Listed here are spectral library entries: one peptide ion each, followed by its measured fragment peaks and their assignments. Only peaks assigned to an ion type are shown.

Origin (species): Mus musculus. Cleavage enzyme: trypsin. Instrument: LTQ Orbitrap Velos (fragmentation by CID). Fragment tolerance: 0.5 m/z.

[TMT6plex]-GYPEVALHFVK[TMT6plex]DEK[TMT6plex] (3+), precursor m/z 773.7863
287.23	12	b1
376.20	19	y1
422.31	18	a2
450.27	28	b2
505.32	42	y2
548.77	23	b8++ or y10+++
612.45	34	y6++
620.29	21	y3
622.38	14	b9++
672.13	12	b10++ or y7-H2O++
681.00	34	y7++
737.35	13	y8++
757.50	13	b5-H2O
767.76	11	prec-H2O+++
846.49	27	b6
850.52	24	b11++
887.49	13	y11++
908.11	100	b12++
935.54	95	y12++
959.55	45	b7
960.48	11	b7 isotope
972.69	25	b13++
977.65	22	y4
1076.58	22	y5
1096.53	16	b8
1223.68	19	y6
Conf.: 99%

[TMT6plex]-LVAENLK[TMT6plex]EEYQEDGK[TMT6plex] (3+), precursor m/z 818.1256
343.32	11	b1
433.32	37	y2
434.19	7	y2 isotope
442.27	9	b2
531.34	7	y3-NH3
548.34	8	y3
613.99	12	y8++ or b7++
642.45	10	b4
677.42	9	y4
678.43	15	b8++
743.02	32	b9++
756.37	7	b5
792.28	11	y9++
805.51	7	y5
849.03	7	y10++
851.54	9	b6-H2O
879.56	25	b11-H2O++
888.59	22	b11++
905.91	9	y11++
953.11	18	b12++
968.47	12	y6
970.60	11	y12++
1006.04	29	y13++
1010.57	100	b13++
1038.92	8	b14++
1055.67	30	y14++
1097.49	8	y7
1226.55	7	y8
Conf.: 99%

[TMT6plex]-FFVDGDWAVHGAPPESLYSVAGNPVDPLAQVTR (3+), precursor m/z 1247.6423
738.35	25	b4
739.44	10	b4 isotope
766.51	27	b12++
784.48	87	y7
785.46	27	y7 isotope
899.52	13	y8
910.38	26	b6
911.34	14	b6 isotope
1095.56	41	y10
1105.65	51	y21++
1109.81	25	b18++
1152.93	11	b19++
1167.55	16	b8
1168.53	10	b8 isotope
1193.75	28	b20-H2O++
1202.71	14	b20++
1209.67	8	y11
1266.63	55	y12 or b9
1323.85	54	b23++
1337.63	12	y13
1403.61	16	b10
1404.67	9	b10 isotope
1422.12	18	b25++
1436.76	8	y14
1479.47	100	b26++
1523.73	14	y15
1531.64	44	b12
1532.64	39	b12 isotope
Conf.: 99%